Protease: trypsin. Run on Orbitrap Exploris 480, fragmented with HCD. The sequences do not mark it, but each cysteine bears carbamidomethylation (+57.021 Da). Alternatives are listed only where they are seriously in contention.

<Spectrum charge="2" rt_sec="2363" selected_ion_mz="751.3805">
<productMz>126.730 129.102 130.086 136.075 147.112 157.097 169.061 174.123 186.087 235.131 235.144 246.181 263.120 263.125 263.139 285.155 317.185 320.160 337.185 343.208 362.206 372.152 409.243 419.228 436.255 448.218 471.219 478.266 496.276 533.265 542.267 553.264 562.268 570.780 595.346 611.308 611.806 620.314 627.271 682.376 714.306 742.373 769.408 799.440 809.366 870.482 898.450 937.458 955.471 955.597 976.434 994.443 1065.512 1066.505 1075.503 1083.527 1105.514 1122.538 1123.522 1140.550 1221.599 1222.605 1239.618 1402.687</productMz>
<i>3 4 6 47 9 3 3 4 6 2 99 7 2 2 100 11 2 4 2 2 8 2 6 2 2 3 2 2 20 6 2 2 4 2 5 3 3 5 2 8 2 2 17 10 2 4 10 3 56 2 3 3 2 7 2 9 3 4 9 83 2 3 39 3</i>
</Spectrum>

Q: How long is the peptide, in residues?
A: It has 14 residues.

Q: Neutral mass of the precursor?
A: 1500.746 Da = 2 × (m/z − 1.00728).

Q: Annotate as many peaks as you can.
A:
* 129.102 = y1-H2O
* 130.086 = y1-NH3
* 136.075 = Imm-Y
* 147.112 = y1
* 157.097 = VG internal
* 186.087 = GQ internal
* 235.144 = a2
* 246.181 = y2
* 263.139 = b2
* 285.155 = VGQ internal
* 320.160 = YVG internal
* 362.206 = b3
* 372.152 = GQGE internal
* 409.243 = y3
* 419.228 = b4
* 448.218 = YVGQ internal
* 478.266 = y4-H2O
* 496.276 = y4
* 533.265 = y10-H2O++
* 542.267 = y10++
* 562.268 = y11-NH3++
* 570.780 = y11++
* 595.346 = y5
* 611.308 = y12-H2O++
* 611.806 = y12-NH3++
* 620.314 = y12++
* 682.376 = y6
* 742.373 = parent-H2O++
* 769.408 = y7
* 898.450 = y8
* 937.458 = y9-H2O
* 955.471 = y9
* 1065.512 = y10-H2O
* 1066.505 = y10-NH3
* 1075.503 = b11-H2O
* 1083.527 = y10
* 1122.538 = y11-H2O
* 1123.522 = y11-NH3
* 1140.550 = y11
* 1221.599 = y12-H2O
* 1239.618 = y12
* 1402.687 = y13

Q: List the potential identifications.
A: {"VYVGQGESSVSYVK": "99%"}

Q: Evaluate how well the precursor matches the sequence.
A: Taking 751.3803 as the calculated m/z, the error equals +0.3 ppm.